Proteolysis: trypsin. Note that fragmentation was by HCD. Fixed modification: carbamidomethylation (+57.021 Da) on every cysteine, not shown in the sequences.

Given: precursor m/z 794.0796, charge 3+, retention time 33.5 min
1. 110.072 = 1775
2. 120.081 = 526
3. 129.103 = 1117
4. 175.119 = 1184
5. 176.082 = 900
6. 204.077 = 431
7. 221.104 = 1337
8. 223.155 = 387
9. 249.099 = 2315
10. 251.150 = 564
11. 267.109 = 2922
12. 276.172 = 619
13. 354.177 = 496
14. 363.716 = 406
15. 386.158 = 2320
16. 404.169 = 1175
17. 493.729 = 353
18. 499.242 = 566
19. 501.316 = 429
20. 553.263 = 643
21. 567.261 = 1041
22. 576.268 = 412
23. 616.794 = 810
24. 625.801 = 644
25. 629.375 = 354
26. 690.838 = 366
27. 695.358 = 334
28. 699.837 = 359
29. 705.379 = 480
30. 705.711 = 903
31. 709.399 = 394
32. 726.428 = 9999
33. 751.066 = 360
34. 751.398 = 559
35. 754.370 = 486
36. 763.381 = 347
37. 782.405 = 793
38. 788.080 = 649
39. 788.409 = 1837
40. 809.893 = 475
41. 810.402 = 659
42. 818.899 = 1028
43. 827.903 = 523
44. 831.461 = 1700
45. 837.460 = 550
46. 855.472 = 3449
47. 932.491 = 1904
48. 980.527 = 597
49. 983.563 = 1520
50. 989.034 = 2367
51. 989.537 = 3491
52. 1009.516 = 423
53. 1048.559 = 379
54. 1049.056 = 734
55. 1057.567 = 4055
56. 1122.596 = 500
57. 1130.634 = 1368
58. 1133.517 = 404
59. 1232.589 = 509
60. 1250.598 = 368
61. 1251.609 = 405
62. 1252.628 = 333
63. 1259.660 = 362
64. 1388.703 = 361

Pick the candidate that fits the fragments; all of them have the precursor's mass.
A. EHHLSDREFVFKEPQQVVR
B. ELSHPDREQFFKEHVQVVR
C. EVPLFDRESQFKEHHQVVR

Option: A; peptide: EHHLSDREFVFKEPQQVVR. Matched b and y ions by option: 19 for A, 2 for B and 2 for C.

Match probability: 0.99
Annotation: immonium H (110.072); immonium F (120.081); y1 (175.119); internal HL-CO (223.155); b2-H2O (249.099); internal HL (251.150); b2 (267.109); internal FK (276.172); internal PQQ (354.177); y6++ (363.716); b3-H2O (386.158); b3 (404.169); b8-H2O++ (493.729); b4-H2O (499.242); y4 (501.316); b9-H2O++ (567.261); b9++ (576.268); b10-H2O++ (616.794); b10++ (625.801); y5 (629.375); y17+++ (705.379); y17+++ isotope (705.711); y6-NH3 (709.399); y6 (726.428); y18+++ (751.066); y18+++ isotope (751.398); b12-H2O++ (754.370); b12++ (763.381); prec-H2O+++ (788.080); prec-NH3+++ (788.409); b13-H2O++ (818.899); b13++ (827.903); y13++ (831.461); y7-H2O (837.460); y7 (855.472); y15++ (932.491); y16-NH3++ (980.527); y8 (983.563); y16++ (989.034); y16++ isotope (989.537); y17-H2O++ (1048.559); y17-NH3++ (1049.056); y17++ (1057.567); y9 (1130.634); b9-H2O (1133.517); b10-H2O (1232.589); b10 (1250.598); b10 isotope (1251.609)